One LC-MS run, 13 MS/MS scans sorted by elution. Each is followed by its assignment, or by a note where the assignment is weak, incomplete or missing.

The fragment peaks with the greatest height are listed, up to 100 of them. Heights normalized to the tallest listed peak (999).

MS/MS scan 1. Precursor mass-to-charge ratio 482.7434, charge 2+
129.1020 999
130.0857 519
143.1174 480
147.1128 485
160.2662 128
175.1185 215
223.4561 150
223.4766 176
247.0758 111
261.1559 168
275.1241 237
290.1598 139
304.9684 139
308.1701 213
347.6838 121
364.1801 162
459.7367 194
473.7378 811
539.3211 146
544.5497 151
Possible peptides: not identified

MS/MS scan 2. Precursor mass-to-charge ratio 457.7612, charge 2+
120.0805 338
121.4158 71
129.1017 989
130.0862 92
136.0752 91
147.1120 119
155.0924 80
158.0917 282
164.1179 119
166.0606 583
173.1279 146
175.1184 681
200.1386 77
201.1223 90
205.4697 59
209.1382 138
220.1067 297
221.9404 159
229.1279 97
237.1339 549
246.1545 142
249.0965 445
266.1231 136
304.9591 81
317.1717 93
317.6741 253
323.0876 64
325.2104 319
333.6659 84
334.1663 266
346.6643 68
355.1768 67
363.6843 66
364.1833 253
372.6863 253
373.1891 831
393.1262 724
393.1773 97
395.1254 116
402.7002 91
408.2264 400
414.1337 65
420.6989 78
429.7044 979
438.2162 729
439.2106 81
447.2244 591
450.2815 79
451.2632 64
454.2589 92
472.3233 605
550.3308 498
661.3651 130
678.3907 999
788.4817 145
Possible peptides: {"VHQVLYR": "90%"}
Peak assignments:
m/z 136.08: imm(Y)
m/z 158.09: y1-NH3
m/z 175.12: y1
m/z 209.14: a2
m/z 237.13: b2
m/z 408.23: y6^2+
m/z 451.26: y3
m/z 550.33: y4
m/z 661.37: y5-NH3
m/z 678.39: y5

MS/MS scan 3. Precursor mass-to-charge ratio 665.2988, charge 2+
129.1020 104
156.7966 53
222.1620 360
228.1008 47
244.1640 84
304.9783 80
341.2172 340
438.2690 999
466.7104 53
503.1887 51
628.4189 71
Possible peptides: {"DMSPSEGDVAPPK": "60%"}
Peak assignments:
m/z 129.10: y1-H2O
m/z 244.16: y2
m/z 341.22: y3

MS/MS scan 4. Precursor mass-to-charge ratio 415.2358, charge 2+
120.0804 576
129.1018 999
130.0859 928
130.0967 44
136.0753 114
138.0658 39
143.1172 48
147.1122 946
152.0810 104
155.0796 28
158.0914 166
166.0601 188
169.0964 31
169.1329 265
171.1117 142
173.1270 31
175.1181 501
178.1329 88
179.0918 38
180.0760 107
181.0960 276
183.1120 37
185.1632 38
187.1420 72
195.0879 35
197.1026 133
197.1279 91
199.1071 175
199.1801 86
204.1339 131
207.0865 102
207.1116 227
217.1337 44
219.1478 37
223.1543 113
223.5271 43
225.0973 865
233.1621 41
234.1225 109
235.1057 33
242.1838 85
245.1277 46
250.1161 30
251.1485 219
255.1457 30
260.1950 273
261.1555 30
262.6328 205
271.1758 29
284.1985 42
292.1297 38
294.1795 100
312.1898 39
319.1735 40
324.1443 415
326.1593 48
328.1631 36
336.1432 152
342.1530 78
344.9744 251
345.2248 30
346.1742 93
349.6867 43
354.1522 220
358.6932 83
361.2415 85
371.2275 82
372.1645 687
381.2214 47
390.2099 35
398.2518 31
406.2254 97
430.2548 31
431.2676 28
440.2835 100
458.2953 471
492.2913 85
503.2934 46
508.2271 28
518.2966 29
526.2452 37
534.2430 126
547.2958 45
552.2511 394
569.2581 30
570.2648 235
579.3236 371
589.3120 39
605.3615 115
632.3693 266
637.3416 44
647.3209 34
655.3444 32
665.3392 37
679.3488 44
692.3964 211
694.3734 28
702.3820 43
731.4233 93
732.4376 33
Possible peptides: unidentified

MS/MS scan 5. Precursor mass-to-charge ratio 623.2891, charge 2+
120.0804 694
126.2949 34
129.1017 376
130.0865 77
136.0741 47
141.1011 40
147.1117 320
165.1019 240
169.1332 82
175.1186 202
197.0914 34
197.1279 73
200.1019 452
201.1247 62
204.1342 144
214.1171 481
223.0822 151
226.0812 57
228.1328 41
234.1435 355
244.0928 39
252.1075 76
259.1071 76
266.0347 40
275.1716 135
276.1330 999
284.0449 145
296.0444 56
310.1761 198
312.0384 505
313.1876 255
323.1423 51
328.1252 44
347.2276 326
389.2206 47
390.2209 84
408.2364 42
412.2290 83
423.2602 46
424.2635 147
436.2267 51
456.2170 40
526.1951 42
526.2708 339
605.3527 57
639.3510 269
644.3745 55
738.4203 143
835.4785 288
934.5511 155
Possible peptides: no reliable match

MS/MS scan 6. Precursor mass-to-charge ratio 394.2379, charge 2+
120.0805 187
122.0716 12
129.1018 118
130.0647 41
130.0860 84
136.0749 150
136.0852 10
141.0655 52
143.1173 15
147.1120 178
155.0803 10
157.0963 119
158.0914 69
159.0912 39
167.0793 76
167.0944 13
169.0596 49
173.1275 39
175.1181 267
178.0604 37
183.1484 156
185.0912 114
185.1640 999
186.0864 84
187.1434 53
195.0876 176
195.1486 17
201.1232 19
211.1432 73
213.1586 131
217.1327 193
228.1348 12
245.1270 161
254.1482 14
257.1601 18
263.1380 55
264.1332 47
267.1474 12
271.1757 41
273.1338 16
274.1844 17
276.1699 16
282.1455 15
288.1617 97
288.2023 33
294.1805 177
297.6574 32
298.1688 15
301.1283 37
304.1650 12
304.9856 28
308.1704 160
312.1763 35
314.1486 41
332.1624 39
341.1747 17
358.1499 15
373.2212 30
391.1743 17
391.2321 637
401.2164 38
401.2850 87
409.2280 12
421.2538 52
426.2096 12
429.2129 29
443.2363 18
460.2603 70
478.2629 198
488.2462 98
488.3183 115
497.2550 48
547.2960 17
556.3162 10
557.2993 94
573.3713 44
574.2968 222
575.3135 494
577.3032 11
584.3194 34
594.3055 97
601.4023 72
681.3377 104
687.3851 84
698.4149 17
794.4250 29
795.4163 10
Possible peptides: {"VIPSPFK": "85%"}
Peak assignments:
m/z 120.08: imm(F)
m/z 129.10: y1-H2O
m/z 130.09: y1-NH3
m/z 147.11: y1
m/z 157.10: int PS-CO
m/z 167.08: int PS-H2O
m/z 183.15: int IP-CO
m/z 185.09: int PS
m/z 185.16: a2
m/z 195.15: b2-H2O
m/z 211.14: int IP
m/z 213.16: b2
m/z 217.13: int PF-CO
m/z 245.13: int PF
m/z 264.13: int PSP-H2O
m/z 276.17: y2-H2O
m/z 282.15: int PSP
m/z 288.16: y5^2+
m/z 294.18: y2
m/z 373.22: y3-H2O
m/z 391.23: y3
m/z 429.21: int PSPF
m/z 478.26: y4
m/z 557.30: y5-H2O
m/z 575.31: y5
Probable second peptide in the scan: GHLLYVPLSPGQHR (4+, m/z 394.22): y1 175.12, b2 195.09, b3 308.17, y2 312.18, b4 421.25, y4 497.26, b5 584.32, y5 594.31, y6 681.34, y7 794.43

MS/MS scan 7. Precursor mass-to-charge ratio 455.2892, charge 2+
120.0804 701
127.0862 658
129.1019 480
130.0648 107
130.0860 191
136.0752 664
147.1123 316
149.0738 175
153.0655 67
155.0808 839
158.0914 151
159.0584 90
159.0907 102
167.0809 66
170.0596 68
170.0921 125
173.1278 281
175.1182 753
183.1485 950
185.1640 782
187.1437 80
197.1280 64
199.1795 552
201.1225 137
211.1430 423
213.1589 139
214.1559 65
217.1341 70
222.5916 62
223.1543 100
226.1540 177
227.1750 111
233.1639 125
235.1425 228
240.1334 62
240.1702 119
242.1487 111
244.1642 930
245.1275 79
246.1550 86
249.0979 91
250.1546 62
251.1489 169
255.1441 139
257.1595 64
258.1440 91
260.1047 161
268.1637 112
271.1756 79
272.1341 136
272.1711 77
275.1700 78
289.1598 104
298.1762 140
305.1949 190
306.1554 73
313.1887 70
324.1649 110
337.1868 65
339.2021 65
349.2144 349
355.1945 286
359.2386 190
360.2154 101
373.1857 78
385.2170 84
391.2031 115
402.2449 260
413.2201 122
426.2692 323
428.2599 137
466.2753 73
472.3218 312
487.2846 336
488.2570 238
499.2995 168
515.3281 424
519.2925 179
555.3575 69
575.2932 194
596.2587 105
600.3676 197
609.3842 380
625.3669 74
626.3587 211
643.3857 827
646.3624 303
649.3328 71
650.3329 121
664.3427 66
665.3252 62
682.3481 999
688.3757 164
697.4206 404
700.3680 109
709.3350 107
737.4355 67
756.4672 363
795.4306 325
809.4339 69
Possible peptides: {"VLPLSGVPK": "80%"}
Peak assignments:
m/z 129.10: y1-H2O
m/z 130.09: y1-NH3
m/z 147.11: y1
m/z 185.16: a2
m/z 213.16: b2
m/z 226.15: y2-H2O
m/z 235.14: y5-H2O^2+
m/z 244.16: y2
m/z 349.21: y7^2+
m/z 487.28: y5
m/z 600.37: y6
m/z 697.42: y7
Probable second peptide in the scan: GPIQILNR (2+, m/z 455.77): b2 155.08, y1 175.12, b3 268.16, y2 289.16, y3 402.24, y4 515.33, y5 643.39, y6 756.47

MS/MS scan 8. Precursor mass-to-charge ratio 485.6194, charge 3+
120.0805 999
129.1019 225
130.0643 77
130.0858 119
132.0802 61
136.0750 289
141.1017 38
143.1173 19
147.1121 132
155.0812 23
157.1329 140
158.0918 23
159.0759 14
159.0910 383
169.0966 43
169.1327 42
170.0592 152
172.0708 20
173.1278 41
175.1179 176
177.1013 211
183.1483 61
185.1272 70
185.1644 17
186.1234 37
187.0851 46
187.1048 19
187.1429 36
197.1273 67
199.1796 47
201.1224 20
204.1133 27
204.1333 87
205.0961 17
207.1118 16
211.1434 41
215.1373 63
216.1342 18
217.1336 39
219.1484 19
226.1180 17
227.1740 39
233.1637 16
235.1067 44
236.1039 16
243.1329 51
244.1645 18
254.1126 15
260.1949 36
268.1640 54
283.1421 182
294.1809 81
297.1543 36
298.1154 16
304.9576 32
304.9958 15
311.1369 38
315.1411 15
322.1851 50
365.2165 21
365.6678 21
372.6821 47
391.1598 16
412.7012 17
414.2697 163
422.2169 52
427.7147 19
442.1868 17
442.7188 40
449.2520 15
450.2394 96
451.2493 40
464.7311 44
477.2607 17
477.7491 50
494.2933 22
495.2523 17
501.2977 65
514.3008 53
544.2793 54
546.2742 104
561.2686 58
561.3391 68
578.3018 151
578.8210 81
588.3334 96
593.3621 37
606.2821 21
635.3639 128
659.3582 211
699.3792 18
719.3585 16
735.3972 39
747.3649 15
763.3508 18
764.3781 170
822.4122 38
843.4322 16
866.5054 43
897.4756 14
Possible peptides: no reliable match

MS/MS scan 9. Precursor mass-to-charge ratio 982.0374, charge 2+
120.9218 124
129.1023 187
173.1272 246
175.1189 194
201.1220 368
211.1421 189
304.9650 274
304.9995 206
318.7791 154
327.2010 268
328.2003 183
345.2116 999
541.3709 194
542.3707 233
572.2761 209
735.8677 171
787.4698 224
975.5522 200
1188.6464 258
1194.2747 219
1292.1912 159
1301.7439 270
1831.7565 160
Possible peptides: not identified

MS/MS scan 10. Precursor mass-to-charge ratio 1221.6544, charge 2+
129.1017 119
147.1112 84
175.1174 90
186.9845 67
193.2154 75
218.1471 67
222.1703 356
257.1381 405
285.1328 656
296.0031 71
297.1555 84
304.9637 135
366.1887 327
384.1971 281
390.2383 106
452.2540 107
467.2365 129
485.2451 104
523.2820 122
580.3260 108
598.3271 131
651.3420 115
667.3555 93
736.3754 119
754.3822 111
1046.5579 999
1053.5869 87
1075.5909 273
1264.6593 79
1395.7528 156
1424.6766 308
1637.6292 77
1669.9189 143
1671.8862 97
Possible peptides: unassigned

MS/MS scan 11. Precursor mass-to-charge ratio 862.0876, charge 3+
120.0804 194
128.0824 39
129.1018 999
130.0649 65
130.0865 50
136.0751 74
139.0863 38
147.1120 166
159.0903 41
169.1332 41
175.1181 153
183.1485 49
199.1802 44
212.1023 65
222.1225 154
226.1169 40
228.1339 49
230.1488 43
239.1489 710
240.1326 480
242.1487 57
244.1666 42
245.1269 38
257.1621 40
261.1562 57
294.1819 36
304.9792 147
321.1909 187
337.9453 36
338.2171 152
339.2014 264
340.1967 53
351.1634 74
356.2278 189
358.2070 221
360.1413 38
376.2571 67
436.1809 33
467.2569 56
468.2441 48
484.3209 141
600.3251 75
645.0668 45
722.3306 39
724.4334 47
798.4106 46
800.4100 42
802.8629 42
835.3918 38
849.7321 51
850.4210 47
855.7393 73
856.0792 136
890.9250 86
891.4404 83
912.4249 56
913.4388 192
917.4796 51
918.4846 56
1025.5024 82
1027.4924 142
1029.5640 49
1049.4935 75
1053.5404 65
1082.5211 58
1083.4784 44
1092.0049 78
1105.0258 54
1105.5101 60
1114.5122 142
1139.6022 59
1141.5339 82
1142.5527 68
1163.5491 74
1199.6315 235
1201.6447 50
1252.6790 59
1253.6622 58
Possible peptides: unidentified

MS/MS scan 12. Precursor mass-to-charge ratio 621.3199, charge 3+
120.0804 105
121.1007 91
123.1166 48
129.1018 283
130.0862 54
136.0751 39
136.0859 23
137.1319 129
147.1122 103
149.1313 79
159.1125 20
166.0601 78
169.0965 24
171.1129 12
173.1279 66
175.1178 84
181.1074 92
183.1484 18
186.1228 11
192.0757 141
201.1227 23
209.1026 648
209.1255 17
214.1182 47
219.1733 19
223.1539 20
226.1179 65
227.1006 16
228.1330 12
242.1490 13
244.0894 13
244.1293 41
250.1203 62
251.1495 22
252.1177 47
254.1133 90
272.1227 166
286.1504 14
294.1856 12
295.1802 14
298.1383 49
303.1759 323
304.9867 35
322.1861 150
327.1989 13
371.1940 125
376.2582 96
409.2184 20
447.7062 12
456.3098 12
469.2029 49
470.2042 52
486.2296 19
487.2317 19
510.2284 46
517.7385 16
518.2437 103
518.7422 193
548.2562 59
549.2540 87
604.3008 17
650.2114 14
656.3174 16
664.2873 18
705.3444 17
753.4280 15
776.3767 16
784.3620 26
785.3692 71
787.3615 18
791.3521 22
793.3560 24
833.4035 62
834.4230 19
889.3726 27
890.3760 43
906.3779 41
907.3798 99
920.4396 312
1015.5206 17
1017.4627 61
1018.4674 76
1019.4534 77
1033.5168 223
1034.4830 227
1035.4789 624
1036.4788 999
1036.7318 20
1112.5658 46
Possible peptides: unidentified

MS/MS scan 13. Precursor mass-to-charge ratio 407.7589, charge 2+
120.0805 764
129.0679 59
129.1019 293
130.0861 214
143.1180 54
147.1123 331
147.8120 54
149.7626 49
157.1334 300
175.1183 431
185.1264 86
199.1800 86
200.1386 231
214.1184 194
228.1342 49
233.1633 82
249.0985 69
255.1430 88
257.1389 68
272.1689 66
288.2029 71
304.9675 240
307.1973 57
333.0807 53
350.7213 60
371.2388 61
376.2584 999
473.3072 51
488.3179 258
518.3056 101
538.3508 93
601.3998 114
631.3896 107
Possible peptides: {"VNLLSLR": "65%"}
Peak assignments:
m/z 175.12: y1
m/z 214.12: b2
m/z 288.20: y2
m/z 488.32: y4
m/z 601.40: y5

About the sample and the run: The sample was obtained from Mus musculus. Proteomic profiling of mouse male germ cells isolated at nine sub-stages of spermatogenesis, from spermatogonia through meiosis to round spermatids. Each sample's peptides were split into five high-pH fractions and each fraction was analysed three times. Recorded for this sample: material: male germ cells; fraction: fraction 5. Protein cleavage by trypsin. Fragmentation by HCD; spectra measured on Q Exactive HF.